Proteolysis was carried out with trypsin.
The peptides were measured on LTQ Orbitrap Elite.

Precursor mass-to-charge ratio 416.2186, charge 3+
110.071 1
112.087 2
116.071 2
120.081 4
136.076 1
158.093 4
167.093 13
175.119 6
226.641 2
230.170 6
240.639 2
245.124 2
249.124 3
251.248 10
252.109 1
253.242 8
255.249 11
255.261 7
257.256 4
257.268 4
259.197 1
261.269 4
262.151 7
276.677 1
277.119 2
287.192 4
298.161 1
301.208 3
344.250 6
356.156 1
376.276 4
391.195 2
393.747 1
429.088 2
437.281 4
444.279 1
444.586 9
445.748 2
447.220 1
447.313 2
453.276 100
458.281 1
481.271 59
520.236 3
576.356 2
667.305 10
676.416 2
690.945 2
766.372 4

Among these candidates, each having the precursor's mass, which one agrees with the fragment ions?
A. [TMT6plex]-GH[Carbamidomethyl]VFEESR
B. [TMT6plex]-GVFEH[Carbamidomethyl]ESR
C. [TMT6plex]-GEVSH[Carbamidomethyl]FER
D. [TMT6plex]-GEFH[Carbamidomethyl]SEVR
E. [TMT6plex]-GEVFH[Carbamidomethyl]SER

A fits best. How many b and y ions match? 8 for A, 4 for B, 2 for C, 2 for D and 3 for E.

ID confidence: fairly high, 90%
Fragment assignments: 110.07 is immonium H, 112.09 is immonium R-NH3, 120.08 is immonium F, 158.09 is y(1)-NH3, 175.12 is y(1), 230.17 is whole tag, 245.12 is y(2)-NH3, 249.12 is int FE-CO, 252.11 is y(4)-NH3 2+, 259.20 is a(1), 262.15 is y(2), 277.12 is int FE, 287.19 is b(1), 391.20 is y(3), 453.28 is a(2), 481.27 is b(2), 520.24 is y(4), 667.31 is y(5), 766.37 is y(6)